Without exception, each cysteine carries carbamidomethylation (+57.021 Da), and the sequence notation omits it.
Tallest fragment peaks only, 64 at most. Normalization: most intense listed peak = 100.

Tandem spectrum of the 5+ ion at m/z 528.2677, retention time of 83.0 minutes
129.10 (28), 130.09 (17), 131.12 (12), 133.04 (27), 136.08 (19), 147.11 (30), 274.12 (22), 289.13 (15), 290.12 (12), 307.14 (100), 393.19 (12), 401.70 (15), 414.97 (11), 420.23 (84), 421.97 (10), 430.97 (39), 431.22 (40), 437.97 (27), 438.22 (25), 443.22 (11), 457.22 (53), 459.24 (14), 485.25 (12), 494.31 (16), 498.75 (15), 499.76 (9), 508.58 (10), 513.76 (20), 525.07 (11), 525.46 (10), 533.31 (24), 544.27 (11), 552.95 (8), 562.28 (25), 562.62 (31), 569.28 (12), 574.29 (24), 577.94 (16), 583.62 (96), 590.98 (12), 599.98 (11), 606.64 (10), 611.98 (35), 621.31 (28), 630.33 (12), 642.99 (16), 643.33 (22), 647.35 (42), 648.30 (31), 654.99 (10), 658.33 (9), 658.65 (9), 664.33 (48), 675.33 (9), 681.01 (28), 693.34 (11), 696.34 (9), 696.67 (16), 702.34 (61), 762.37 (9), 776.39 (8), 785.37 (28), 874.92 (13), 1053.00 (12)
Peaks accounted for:
mz,ion
147.11,y1 +K
307.14,y2 +C
420.23,y3 +L
533.31,y4 +L
647.35,y5 +N
776.39,y6 +E
485.25,b4
648.30,b5 +Y
785.37,b6 +H
393.19,b6 2+
457.22,b7 2+ +Q
513.76,b8 2+ +L
762.37,b12 2+
508.58,b12 3+
874.92,b14 2+ +PQ
583.62,b14 3+
621.31,b15 3+ +L
664.33,b16 3+ +E
1053.00,b17 2+ +N
702.34,b17 3+
129.10,y1-H2O
130.09,y1-NH3
289.13,y2-H2O
290.12,y2-NH3
630.33,y5-NH3
274.12,int(LC)
133.04,Imm-C(cam)
136.08,Imm-Y
Best hit: [+43.0058]-ADRVYHQLM[+15.9949]GHRPQLENLLCK
Match confidence: moderate, 70%
Other candidates: something unlisted [very low, 30%]
Measured neutral mass: 2636.302 Da

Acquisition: The digesting enzyme was trypsin. For these measurements the instrument was Orbitrap Exploris 480 and fragmentation was done by HCD.